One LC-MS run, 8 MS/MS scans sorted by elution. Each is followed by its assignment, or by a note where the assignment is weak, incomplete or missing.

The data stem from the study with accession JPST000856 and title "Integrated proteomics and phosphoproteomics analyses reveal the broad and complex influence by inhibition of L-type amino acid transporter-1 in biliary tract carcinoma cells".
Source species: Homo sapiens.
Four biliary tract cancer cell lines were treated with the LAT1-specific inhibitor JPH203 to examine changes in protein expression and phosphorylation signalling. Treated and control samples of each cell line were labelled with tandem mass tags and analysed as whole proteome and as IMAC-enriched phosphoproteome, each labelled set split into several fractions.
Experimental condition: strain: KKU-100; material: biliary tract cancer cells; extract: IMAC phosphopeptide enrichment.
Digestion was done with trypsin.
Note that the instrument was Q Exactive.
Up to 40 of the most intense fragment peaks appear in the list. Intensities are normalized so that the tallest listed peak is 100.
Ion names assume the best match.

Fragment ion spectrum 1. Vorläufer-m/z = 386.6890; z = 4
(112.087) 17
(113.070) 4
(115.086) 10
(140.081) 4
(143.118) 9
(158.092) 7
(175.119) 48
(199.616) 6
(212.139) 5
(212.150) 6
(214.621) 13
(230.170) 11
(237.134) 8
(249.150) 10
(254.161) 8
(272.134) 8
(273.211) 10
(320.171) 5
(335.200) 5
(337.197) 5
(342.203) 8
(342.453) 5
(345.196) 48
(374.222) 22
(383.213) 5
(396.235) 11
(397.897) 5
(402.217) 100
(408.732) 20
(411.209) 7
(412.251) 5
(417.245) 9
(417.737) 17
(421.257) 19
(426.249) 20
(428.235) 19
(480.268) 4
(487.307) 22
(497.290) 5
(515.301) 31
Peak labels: 175.119 [y1], 345.196 [b1], 402.217 [b2], 515.301 [b3], 158.092 [y1-NH3], 249.150 [y4-H3PO4^2], 497.290 [b3-H2O], 426.249 [b6-H3PO4^2], 374.222 [a2], 487.307 [a3], 254.161 [internal PR], 112.087 [immonium R-NH3], 230.170 [intact tag]
Best hit: (tmt)-DGLPRT(ph)PS(ph)RR
ID confidence: secure, 99%
Mass error: -0.2 ppm
From protein: Serine/arginine repetitive matrix protein 2 (SRRM2, Q9UQ35)
Protein's organism: Homo sapiens
Measured neutral mass: 1542.727 Da
Order not fixed by the main ion series: P4-R9

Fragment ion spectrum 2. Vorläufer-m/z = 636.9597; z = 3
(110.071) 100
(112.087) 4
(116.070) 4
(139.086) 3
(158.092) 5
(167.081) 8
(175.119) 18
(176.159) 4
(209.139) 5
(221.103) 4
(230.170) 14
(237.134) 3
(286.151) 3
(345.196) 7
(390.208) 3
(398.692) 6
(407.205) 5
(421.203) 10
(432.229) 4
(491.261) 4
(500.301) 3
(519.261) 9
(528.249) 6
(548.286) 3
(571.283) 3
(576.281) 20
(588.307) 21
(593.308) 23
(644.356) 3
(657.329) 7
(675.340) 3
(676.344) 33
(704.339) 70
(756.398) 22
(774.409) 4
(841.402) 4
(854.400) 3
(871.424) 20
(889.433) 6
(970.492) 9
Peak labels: 175.119 [y1], 390.208 [y3], 491.261 [y4], 588.307 [y5], 345.196 [b1], 432.229 [b2], 519.261 [b3], 576.281 [b4], 704.339 [b5], 841.402 [b6], 421.203 [b6^2], 528.249 [b8^2], 158.092 [y1-NH3], 286.151 [y2-NH3], 571.283 [y5-NH3], 657.329 [y6-H3PO4], 756.398 [y7-H3PO4], 871.424 [y8-H3PO4], 970.492 [y9-H3PO4], 548.286 [a4], 676.344 [a5], 209.139 [internal HV-CO], 237.134 [internal HV], 110.071 [immonium H], 112.087 [immonium R-NH3], 230.170 [intact tag]
Best hit: (tmt)-DSSGQHVDVS(ph)PTSQR
ID confidence: secure, 99%
Mass error: -0.2 ppm
From protein: Aconitate hydratase, mitochondrial (ACO2, Q99798)
Protein's organism: Homo sapiens
Measured neutral mass: 1907.857 Da
Order not fixed by the main ion series: V7-D8, V9-S10, S13-Q14

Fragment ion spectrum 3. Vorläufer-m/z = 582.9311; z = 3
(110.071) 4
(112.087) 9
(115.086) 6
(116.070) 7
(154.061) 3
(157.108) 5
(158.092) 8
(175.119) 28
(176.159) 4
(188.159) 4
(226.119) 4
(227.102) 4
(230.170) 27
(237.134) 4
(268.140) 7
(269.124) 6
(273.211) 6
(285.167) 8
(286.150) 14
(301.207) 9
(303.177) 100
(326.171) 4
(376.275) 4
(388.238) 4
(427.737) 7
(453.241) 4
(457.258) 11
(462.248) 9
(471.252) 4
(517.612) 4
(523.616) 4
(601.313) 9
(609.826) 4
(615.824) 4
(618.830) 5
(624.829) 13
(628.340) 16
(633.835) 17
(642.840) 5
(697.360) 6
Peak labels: 175.119 [y1], 303.177 [y2], 628.340 [y5], 301.207 [b1], 388.238 [b2], 157.108 [y1-H2O], 158.092 [y1-NH3], 285.167 [y2-H2O], 286.150 [y2-NH3], 697.360 [y6-H3PO4], 457.258 [b3-H3PO4], 601.313 [b5-H3PO4], 427.737 [b7-H3PO4^2], 273.211 [a1], 326.171 [internal PLD], 112.087 [immonium R-NH3], 230.170 [intact tag]
Best hit: (tmt)-ASS(ph)SGPRS(ph)PLDQR
ID confidence: favoured, 65%
Alternative assignments: (tmt)-ASSS(ph)GPRS(ph)PLDQR [outside chance, 30%]
Same sequence; the site is what is uncertain.
From protein: Chromodomain-helicase-DNA-binding protein 1 (CHD1, O14646)
Protein's organism: Homo sapiens
Measured neutral mass: 1745.771 Da

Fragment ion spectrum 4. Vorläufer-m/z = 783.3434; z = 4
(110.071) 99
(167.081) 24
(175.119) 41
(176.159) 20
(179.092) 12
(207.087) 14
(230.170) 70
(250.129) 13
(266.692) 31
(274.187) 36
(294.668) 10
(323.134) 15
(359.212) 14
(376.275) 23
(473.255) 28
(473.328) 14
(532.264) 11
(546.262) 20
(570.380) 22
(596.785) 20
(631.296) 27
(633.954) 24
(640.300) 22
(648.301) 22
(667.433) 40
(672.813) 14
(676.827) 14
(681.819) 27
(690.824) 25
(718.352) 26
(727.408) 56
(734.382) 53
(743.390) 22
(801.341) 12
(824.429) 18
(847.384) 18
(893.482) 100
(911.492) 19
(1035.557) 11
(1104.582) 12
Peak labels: 175.119 [y1], 274.187 [y2], 727.408 [y6], 294.668 [b3^2], 546.262 [b8^2], 596.785 [b9^2], 640.300 [b10^2], 690.824 [b11^2], 847.384 [b14^2], 893.482 [y8-H3PO4], 1035.557 [y10-H3PO4], 631.296 [b10-H2O^2], 681.819 [b11-H2O^2], 110.071 [immonium H], 230.170 [intact tag]
Best hit: (tmt)-SRDESASETSTPSEHS(ph)AAPS(ph)PQVEVR
ID confidence: favoured, 65%
Alternative assignments: (tmt)-SRDESASETST(ph)PSEHSAAPS(ph)PQVEVR [outside chance, 10%]; (tmt)-SRDESASETSTPS(ph)EHSAAPS(ph)PQVEVR [outside chance, 5%]
Same sequence; the site is what is uncertain.
From protein: Unconventional myosin-XVIIIa (MYO18A, Q92614)
Protein's organism: Homo sapiens
Measured neutral mass: 3129.344 Da

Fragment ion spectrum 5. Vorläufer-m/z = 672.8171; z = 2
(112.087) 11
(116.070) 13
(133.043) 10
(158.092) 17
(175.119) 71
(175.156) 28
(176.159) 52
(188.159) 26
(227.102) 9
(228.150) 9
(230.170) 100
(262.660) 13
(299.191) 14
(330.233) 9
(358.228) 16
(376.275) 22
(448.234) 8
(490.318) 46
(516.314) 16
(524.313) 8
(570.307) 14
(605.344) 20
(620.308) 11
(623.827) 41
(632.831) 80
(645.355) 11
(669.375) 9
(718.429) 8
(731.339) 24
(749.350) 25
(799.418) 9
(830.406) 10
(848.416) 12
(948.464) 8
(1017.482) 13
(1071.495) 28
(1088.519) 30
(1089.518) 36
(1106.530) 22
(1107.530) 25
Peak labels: 175.119 [y1], 516.314 [y4], 645.355 [y5], 948.464 [y8], 158.092 [y1-NH3], 731.339 [b5-H3PO4], 830.406 [b6-H3PO4], 623.827 [parent-H3PO4^2], 112.087 [immonium R-NH3], 230.170 [intact tag]
Best hit: (tmt)-S(ph)SSEEVLER
ID confidence: secure, 99%
Mass error: +1.8 ppm
From protein: Sodium/hydrogen exchanger 7 (SLC9A7, Q96T83)
Protein's organism: Homo sapiens
Measured neutral mass: 1343.620 Da
Order not fixed by the main ion series: S2-E4, V6-E8

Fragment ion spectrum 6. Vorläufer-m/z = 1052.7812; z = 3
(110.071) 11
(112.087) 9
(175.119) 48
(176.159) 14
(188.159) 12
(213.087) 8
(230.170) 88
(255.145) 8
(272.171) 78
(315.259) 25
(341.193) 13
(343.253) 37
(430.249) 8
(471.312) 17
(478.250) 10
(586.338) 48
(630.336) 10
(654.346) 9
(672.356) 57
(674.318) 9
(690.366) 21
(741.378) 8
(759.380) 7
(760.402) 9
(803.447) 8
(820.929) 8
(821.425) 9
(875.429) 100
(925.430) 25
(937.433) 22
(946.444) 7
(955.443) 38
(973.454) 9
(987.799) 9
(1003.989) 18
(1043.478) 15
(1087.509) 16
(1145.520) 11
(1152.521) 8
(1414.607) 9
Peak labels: 175.119 [y1], 272.171 [y2], 343.253 [b1], 471.312 [b2], 586.338 [b3], 760.402 [b5], 875.429 [b6], 1087.509 [b8], 255.145 [y2-NH3], 341.193 [y3-H3PO4], 478.250 [y4-H3PO4], 672.356 [y6-H3PO4], 630.336 [y12-H3PO4^2], 315.259 [a1], 213.087 [internal DP], 110.071 [immonium H], 112.087 [immonium R-NH3], 230.170 [intact tag]
Best hit: (tmt)-LQDSSDPDTGS(ph)EEEGSSRLSPPHS(ph)PR
ID confidence: outside chance, 35%
Alternative assignments: (tmt)-LQDSSDPDT(ph)GSEEEGSSRLSPPHS(ph)PR [outside chance, 25%]; (tmt)-LQDSSDPDTGSEEEGSSRLS(ph)PPHS(ph)PR [outside chance, 15%]; (tmt)-LQDSSDPDTGSEEEGSS(ph)RLSPPHS(ph)PR [outside chance, 10%]
Same sequence; the site is what is uncertain.
From protein: Rho guanine nucleotide exchange factor 2 (ARHGEF2, Q92974)
Protein's organism: Homo sapiens
Measured neutral mass: 3155.322 Da

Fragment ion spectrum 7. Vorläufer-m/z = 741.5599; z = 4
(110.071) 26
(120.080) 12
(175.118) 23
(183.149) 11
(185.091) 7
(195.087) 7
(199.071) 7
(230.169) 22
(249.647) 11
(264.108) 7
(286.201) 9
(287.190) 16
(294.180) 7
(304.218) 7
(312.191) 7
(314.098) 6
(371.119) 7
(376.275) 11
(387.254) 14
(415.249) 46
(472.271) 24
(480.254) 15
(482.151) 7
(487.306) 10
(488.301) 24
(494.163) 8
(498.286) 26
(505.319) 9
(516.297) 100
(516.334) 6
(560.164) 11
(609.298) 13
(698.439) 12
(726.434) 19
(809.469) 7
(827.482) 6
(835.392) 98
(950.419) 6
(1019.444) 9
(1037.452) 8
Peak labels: 175.118 [y1], 480.254 [y4], 609.298 [y5], 835.392 [y7], 950.419 [y8], 287.190 [b1], 415.249 [b2], 516.297 [b3], 726.434 [b5], 827.482 [b6], 1019.444 [y9-H3PO4], 498.286 [b3-H2O], 809.469 [b6-H2O], 387.254 [a2], 488.301 [a3], 698.439 [a5], 195.087 [internal GH], 294.180 [internal TPL-H2O], 312.191 [internal TPL], 110.071 [immonium H], 120.080 [immonium F], 230.169 [intact tag]
Best hit: (tmt)-GQTPLTEGS(ph)EDLDGHS(ph)DPEESFAR
ID confidence: favoured, 75%
Alternative assignments: (tmt)-GQTPLT(ph)EGS(ph)EDLDGHSDPEESFAR [outside chance, 10%]
Same sequence; the site is what is uncertain.
From protein: Reticulophagy regulator 3 (RETREG3, Q86VR2)
Protein's organism: Homo sapiens
Measured neutral mass: 2962.210 Da

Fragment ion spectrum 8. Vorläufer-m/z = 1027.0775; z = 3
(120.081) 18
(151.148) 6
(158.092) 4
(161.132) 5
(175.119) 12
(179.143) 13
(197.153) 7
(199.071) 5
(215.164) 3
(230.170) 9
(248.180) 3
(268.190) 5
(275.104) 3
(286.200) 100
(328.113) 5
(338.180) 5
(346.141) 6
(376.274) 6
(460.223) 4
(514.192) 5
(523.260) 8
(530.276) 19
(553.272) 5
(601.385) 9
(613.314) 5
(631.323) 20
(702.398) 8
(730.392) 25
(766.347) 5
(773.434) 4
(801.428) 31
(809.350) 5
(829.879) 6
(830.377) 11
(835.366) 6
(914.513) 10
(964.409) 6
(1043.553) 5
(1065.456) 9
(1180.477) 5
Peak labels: 175.119 [y1], 338.180 [y2], 523.260 [y4], 766.347 [y7], 530.276 [b3], 631.323 [b4], 730.392 [b5], 801.428 [b6], 914.513 [b7], 1043.553 [b8], 158.092 [y1-NH3], 835.366 [y8-H3PO4], 964.409 [y9-H3PO4], 1065.456 [y10-H3PO4], 1180.477 [y11-H3PO4], 613.314 [b4-H2O], 702.398 [a5], 773.434 [a6], 120.081 [immonium F], 230.170 [intact tag]
Best hit: (tmt)-GQDTVAIEGFT(ph)DEEDTES(ph)GGEGQYR
ID confidence: probable, 95%
Mass error: -3.7 ppm
From protein: Glutamine and serine-rich protein 1 (QSER1, Q2KHR3)
Protein's organism: Homo sapiens
Measured neutral mass: 3078.211 Da
Order not fixed by the main ion series: G1-D3, G9-S18, G19-E21, G22-Q23